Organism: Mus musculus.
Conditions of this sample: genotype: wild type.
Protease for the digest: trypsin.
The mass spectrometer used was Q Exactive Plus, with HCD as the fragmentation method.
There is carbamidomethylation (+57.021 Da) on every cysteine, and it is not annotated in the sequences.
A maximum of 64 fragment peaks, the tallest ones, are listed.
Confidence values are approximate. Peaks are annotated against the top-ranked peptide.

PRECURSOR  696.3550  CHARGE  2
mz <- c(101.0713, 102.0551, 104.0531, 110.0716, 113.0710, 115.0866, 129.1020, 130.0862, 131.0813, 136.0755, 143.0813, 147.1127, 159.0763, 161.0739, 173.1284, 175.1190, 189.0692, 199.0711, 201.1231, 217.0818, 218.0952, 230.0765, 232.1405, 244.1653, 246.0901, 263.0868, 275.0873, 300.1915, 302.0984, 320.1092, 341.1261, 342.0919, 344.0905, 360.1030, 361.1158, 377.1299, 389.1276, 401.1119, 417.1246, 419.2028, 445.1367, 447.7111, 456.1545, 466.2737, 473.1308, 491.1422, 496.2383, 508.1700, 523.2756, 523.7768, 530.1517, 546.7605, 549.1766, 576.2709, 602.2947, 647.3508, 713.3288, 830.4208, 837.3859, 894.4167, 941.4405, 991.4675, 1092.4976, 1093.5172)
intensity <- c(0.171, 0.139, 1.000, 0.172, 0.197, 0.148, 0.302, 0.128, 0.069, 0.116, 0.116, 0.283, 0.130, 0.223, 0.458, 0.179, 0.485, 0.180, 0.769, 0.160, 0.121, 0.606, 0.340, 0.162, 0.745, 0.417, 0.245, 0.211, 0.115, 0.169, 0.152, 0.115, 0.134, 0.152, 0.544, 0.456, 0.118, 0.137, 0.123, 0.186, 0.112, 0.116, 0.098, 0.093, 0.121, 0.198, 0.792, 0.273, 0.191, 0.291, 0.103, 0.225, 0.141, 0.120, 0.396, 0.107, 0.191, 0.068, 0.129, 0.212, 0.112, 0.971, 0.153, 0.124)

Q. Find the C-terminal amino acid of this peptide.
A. R, arginine.

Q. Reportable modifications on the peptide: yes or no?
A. No, none.

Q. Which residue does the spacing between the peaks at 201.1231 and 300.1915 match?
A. gap=99.0684; residue=valine (V); residue mass=99.0684

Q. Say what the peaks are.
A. 175.1190 -> y1 | 232.1405 -> y2 | 837.3859 -> y8 | 419.2028 -> y8++ | 894.4167 -> y9 | 447.7111 -> y9++ | 991.4675 -> y10 | 496.2383 -> y10++ | 546.7605 -> y11++ | 201.1231 -> b2 | 300.1915 -> b3 | 523.2756 -> b11++ | 173.1284 -> a2 | 101.0713 -> immonium Q | 110.0716 -> immonium H

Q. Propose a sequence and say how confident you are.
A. {"TVVTPGPAGQHDGR": "firm"}

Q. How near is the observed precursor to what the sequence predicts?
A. By calculation the m/z is 696.3549, which means an error of +0.1 ppm.

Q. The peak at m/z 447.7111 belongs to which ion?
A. m/z 447.7111 is identified as y9++, representing the last 9 residues (GPAGQHDGR), charge 2+.

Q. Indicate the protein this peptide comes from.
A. Gap junction gamma-2 protein (Gjc2, Q8BQU6), residues 187 to 200; the same sequence is also encoded elsewhere (other genes: 1).

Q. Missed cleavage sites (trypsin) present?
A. No, none.